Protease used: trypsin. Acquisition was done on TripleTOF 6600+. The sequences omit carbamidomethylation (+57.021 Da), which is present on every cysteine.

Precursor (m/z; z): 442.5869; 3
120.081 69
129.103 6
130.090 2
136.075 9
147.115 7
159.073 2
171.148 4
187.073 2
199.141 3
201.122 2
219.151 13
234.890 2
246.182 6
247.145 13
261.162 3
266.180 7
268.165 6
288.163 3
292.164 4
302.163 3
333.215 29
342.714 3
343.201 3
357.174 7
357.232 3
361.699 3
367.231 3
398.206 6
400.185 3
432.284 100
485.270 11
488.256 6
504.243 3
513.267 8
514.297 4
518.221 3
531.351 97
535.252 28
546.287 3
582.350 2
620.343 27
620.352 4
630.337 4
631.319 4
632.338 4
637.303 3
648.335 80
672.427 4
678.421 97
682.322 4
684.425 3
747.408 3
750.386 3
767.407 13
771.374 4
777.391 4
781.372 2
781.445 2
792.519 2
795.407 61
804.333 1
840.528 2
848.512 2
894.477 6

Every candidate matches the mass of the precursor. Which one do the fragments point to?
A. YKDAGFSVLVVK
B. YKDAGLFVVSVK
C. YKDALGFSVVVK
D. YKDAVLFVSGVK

Candidate B: YKDAGLFVVSVK.

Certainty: 0.99
Assigned peaks: 147.115: y1, 246.182: y2, 333.215: y3, 432.284: y4, 531.351: y5, 266.180: y5++, 678.421: y6, 292.164: b2, 535.252: b5, 648.335: b6, 795.407: b7, 398.206: b7++, 894.477: b8, 129.103: y1-H2O, 518.221: b5-NH3, 631.319: b6-NH3, 777.391: b7-H2O, 620.343: a6, 767.407: a7, 187.073: int(DA), 219.151: int(FV-CO), 247.145: int(FV), 261.162: int(LF), 120.081: immonium F, 136.075: immonium Y